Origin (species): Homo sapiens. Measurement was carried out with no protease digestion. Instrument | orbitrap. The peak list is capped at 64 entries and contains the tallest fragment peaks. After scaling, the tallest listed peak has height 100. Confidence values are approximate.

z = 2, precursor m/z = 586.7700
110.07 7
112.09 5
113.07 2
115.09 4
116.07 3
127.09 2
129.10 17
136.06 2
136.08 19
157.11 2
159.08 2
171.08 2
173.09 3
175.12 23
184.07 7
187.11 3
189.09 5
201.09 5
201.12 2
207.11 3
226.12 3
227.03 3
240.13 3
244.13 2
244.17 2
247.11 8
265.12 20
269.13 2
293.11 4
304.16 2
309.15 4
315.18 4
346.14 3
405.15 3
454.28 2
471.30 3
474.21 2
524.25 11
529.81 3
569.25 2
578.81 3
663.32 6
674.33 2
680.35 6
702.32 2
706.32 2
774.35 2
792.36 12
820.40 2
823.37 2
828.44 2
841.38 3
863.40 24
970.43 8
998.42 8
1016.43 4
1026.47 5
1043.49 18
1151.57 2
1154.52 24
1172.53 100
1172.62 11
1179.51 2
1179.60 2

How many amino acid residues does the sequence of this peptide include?
Residue count: 9.

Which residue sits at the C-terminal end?
That is arginine (R).

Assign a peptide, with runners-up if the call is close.
EYAERGYER
Est. probability: 99%

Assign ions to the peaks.
175.12 [y1 +R] | 304.16 [y2 +E] | 524.25 [y4 +GY] | 680.35 [y5 +R] | 1043.49 [y8 +YAE] | 293.11 [b2 +EY] | 706.32 [b6] | 998.42 [b8 +YE] | 157.11 [y1-H2O] | 663.32 [y5-NH3] | 792.36 [y6-NH3] | 863.40 [y7-NH3] | 1026.47 [y8-NH3] | 346.14 [b3-H2O] | 265.12 [a2] | 970.43 [a8] | 1172.53 [parent] | 112.09 [imm R-NH3] | 136.08 [imm Y]

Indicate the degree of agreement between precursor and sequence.
The m/z calculates to 586.7702, so the error is -0.3 ppm.